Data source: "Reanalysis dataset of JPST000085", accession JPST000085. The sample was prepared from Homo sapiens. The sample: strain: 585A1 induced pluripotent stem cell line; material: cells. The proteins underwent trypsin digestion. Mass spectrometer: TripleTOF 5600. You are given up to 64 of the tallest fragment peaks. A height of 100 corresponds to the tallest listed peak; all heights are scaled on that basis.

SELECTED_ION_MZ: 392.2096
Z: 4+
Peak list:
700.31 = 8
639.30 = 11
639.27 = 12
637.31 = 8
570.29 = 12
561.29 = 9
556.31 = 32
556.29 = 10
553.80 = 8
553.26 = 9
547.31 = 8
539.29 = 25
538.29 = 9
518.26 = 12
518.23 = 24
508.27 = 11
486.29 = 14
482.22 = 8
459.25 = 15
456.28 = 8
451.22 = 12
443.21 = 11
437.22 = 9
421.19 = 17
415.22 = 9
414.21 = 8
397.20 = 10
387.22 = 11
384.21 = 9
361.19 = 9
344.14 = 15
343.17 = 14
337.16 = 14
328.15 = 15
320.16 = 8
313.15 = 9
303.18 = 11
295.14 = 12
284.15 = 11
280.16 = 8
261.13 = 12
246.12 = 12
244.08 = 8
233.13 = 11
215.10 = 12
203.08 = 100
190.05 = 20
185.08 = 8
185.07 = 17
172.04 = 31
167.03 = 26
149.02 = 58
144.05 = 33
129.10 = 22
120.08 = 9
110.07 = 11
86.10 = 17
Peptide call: VDEVPDGAVKPPTNK (very likely)
Precursor mass error: -0.3 ppm; Matched intensity: 13%; Cleavages seen: 5 of 14; From protein: PC4 and SFRS1-interacting protein (PSIP1, O75475); Location: 25-39; Protein's organism: Homo sapiens; Neutral mass: 1564.809 Da
Matched peaks: [(129.10, "y1-H2O"), (215.10, "b2"), (344.14, "b3"), (443.21, "b4"), (459.25, "y4"), (553.80, "y11-NH3²⁺"), (556.31, "y5")]